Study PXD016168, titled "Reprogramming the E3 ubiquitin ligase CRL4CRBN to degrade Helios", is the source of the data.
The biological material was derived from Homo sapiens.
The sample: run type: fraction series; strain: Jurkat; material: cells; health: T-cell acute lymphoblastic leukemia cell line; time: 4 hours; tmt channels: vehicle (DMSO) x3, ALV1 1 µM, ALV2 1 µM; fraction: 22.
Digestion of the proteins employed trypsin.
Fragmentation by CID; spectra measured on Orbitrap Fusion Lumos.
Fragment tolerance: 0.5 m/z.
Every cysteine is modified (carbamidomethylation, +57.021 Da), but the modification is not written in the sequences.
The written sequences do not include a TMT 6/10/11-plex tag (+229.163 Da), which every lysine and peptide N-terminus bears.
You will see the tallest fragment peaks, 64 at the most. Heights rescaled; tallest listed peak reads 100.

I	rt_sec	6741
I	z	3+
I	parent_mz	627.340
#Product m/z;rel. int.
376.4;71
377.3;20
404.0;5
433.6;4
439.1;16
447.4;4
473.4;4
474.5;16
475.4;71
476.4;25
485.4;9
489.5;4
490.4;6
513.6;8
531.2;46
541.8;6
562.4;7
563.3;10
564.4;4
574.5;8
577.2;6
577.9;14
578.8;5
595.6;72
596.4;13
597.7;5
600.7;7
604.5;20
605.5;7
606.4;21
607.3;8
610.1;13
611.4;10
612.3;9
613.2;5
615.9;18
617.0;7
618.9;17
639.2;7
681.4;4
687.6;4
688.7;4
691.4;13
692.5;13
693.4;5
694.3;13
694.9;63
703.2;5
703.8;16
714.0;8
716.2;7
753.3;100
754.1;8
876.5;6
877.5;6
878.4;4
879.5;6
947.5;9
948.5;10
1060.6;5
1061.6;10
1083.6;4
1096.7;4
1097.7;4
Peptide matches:
1. M[Oxidation]ADDVVAIESEVK (confident)
Modifications: oxidation on M1
Elemental formula: C75[13C]8H140N16[15N]2O28S
Calculated mass: 1879.0014 Da
Backbone bonds with an ion: 8 of 12
Species: Homo sapiens
Fragment ions: 753.3 (b12++) | 595.6 (b9++) | 376.4 (y1) | 475.4 (y2) | 531.2 (b8++) | 476.4 (y2 M+1) | 604.5 (y3) | 474.5 (b7++) | 439.1 (b6++) | 703.8 (b11++) | 691.4 (y4) | 563.3 (b3) | 947.5 (b7) | 605.5 (y3 M+1) | 876.5 (b6) | 1060.6 (b8) | 564.4 (b3 M+1)